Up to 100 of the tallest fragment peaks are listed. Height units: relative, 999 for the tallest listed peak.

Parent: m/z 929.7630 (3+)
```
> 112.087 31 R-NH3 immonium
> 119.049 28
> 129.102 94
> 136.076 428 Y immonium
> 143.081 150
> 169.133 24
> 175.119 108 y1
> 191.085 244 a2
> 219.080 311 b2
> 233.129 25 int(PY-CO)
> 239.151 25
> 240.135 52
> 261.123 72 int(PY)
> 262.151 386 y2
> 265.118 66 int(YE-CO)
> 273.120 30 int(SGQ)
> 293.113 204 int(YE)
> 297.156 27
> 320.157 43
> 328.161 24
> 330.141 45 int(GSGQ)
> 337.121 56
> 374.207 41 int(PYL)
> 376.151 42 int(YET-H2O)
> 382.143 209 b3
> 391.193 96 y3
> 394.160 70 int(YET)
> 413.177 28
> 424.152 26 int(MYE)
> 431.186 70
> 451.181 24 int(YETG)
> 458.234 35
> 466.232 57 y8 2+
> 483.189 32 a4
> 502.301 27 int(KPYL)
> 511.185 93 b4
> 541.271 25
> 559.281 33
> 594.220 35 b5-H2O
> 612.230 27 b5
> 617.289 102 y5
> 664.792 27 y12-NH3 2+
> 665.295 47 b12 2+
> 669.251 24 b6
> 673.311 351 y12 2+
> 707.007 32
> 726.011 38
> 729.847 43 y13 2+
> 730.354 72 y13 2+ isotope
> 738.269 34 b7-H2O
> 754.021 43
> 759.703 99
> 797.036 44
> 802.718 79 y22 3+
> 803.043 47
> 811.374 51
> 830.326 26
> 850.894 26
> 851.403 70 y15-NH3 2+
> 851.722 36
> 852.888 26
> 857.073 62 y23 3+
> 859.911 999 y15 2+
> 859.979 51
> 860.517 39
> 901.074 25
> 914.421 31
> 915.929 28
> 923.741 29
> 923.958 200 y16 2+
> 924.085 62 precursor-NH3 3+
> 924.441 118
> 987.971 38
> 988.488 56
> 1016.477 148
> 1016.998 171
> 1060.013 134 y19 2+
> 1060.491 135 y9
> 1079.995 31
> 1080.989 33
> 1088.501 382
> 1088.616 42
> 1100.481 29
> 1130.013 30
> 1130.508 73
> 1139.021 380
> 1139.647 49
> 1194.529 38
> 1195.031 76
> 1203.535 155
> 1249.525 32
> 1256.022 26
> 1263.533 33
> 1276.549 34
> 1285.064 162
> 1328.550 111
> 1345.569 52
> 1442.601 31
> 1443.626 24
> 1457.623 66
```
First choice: SMYETGSGQKPYLPMGEASRPEESR (0.99)
Elemental formula: C117H183N33O42S2
Bonds covered: 15 of 24
Stretches of unproven order: S1-M2, S7-Q9, P11-Y12, P14-G16, A18-R20, P21-E22

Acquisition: The sample is from Homo sapiens. Recorded for this sample: clinical group: histologically normal; time: adult; material: CD8+ T cells; extract: basic reversed-phase peptide fractionation; method: basic reversed-phase fractionation, LTQ Orbitrap Elite; fraction: 06. Fragmentation | HCD.